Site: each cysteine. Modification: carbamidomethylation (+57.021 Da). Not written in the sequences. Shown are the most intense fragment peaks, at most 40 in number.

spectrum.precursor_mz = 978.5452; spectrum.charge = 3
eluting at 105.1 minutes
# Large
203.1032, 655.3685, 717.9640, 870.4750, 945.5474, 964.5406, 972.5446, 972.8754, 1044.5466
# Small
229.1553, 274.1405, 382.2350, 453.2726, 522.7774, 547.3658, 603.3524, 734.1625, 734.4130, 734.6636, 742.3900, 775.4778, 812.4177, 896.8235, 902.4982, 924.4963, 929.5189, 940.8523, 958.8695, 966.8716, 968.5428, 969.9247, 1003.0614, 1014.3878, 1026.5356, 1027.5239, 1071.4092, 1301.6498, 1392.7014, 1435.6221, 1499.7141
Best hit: SRIIRSSEDPNEDIVERNIRIIVPL
Reliability: very likely
Modifications: none
Molecular formula: C126H217N39O41
Calculated mass: 2932.6094 Da
Mass error: +1.5 ppm
Share of listed intensity explained: 65%
Protein match: Immunoglobulin J chain (JCHAIN, P01591)
Location: 42-66
Measured neutral mass: 2932.614 Da
Peak assignments:
y16++ 945.5474
prec-NH3+++ 972.8754
b9 1044.5466
y12++ 717.9640
prec-H2O+++ 972.5446
y17++ 1003.0614
b9-NH3 1027.5239
b9++ 522.7774
b8 929.5189
y13++ 775.4778
b13 1499.7141
b9-H2O 1026.5356
y9++ 547.3658
y2 229.1553

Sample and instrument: The sample material stems from Homo sapiens. The digesting enzyme was chymotrypsin. For these spectra the fragmentation method was HCD.